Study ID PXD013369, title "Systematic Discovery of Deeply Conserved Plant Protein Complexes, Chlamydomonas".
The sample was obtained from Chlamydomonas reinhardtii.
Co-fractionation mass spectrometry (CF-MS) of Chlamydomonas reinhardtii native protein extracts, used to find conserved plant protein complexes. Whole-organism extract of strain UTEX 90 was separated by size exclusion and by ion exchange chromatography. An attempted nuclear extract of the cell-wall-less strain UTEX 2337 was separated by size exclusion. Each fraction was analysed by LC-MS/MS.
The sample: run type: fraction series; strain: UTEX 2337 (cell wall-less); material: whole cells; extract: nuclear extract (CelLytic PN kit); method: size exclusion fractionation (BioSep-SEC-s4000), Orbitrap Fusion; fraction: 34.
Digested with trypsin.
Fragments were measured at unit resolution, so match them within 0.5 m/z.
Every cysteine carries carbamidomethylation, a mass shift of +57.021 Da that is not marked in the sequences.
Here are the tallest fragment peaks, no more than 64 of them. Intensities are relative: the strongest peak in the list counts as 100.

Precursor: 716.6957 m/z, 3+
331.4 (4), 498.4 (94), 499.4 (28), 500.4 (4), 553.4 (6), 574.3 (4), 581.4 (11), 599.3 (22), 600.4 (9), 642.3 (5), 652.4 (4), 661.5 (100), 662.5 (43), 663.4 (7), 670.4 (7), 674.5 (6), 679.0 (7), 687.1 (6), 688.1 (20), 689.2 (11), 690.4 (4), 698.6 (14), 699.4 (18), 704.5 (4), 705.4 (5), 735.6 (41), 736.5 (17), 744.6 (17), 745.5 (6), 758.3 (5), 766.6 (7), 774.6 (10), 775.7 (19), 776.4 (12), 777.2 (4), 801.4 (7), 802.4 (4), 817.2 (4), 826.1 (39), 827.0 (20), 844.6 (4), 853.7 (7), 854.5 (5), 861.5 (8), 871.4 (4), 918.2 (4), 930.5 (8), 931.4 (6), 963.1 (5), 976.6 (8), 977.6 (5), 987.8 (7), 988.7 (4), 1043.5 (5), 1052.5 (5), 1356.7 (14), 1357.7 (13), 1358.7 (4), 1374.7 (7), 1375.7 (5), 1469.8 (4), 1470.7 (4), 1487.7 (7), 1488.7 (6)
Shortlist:
  EALEGVAMELEDSLYPLLR 0.99
Mods: none
Precursor error: -7.8 ppm
Share of listed intensity explained: 76%
Bond coverage: 12 of 18
Species: Chlamydomonas reinhardtii
Precursor neutral mass: 2147.065 Da
Peak assignments:
y4	498.4
y5	661.5
y5^2	331.4
y6	774.6
y7	861.5
y8	976.6
y9^2	553.4
y11^2	674.5
y13^2	775.7
y15^2	853.7
y16^2	918.2
b6	599.3
b7	670.4
b8	801.4
b9	930.5
b10	1043.5
b13	1374.7
b13^2	688.1
b14	1487.7
b14^2	744.6
b15^2	826.1
b6-H2O	581.4
b7-H2O	652.4
b13-H2O	1356.7
b13-H2O^2	679.0
b14-H2O	1469.8
b14-H2O^2	735.6
y4 M+1	499.4
b6 M+1	600.4
y5 M+1	662.5
b8 M+1	802.4
b9 M+1	931.4
y8 M+1	977.6
b13-H2O M+1	1357.7
b13 M+1	1375.7
b14-H2O M+1	1470.7
b14 M+1	1488.7